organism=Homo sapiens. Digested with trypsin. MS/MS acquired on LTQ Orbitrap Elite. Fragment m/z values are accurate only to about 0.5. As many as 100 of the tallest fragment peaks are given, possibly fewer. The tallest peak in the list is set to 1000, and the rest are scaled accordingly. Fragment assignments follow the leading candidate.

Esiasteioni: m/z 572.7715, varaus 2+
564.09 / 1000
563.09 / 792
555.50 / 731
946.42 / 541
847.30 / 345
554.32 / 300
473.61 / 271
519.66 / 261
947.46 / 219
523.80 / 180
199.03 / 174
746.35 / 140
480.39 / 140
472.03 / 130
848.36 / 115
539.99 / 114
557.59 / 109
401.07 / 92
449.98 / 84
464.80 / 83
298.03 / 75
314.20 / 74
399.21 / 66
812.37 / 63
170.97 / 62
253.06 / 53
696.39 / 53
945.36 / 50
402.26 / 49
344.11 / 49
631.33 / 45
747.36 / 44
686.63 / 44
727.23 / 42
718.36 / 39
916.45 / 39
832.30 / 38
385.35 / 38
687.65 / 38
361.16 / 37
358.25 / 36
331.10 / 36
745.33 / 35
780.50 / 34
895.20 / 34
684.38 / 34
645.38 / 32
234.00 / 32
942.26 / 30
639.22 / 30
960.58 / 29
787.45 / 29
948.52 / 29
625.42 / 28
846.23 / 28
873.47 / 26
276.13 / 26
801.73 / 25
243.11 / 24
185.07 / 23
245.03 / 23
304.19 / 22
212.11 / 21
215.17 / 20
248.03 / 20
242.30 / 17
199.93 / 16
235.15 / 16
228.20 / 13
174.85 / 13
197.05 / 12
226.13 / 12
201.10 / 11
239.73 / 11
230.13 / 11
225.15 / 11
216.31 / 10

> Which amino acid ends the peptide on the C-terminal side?
Arginine, symbol R.

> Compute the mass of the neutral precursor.
The neutral mass is 1143.528 Da, from (m/z − 1.00728) × 2.

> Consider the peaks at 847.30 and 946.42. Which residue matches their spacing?
Between the peaks lies a gap of 99.12, matching valine (V), for which the residue mass is 99.07.

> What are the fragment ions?
- 185.07: y1 +R[+10.0083]
- 314.20: y2 +E
- 631.33: y5 +DSD
- 746.35: y6 +D
- 847.30: y7 +T
- 946.42: y8 +V
- 473.61: y8++
- 199.03: b2 +VV
- 399.21: b4 +VT
- 960.58: b9
- 464.80: y8-H2O++
- 170.97: a2
- 564.09: prec-H2O++
- 747.36: y6 M+1
- 848.36: y7 M+1
- 947.46: y8 M+1

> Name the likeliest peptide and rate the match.
VVVTDDSDER[+10.0083] (0.98)

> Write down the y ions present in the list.
y1, y2, y5, y6, y7 and y8.